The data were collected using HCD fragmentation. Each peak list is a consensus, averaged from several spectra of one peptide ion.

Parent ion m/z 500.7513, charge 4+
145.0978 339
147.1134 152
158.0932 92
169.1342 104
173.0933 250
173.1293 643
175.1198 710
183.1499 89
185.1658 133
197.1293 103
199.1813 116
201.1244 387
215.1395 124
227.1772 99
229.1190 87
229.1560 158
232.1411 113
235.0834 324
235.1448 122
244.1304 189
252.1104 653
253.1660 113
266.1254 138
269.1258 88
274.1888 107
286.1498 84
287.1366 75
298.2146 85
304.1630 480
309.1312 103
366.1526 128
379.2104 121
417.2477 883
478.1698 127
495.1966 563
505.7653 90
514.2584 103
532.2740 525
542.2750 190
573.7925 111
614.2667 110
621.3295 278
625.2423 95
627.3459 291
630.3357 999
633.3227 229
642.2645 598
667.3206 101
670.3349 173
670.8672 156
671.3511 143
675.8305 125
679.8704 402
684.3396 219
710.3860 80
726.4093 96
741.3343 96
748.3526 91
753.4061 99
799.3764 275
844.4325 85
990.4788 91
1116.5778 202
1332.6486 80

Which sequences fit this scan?
  NHGGEFVLRIEDTDLER (prob. 99%)

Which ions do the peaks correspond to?
  158.09 y1-NH3
  175.12 y1
  201.12 internal DL-CO
  229.12 internal DL
  235.08 b2-NH3
  252.11 b2
  286.15 y2-H2O
  287.14 y2-NH3
  304.16 y2
  309.13 b3
  366.15 b4
  417.25 y3
  478.17 b5-NH3
  495.20 b5
  505.77 b9++
  514.26 y4-H2O
  532.27 y4
  573.79 y9++
  614.27 a6
  621.33 y10-H2O++
  625.24 b6-NH3
  630.34 y10++
  633.32 y5
  642.26 b6
  670.87 y11-H2O++
  671.35 y11-NH3++
  675.83 b12-NH3++
  679.87 y11++
  684.34 b12++
  741.33 b7
  748.35 y6
  753.41 y12++
  990.48 y8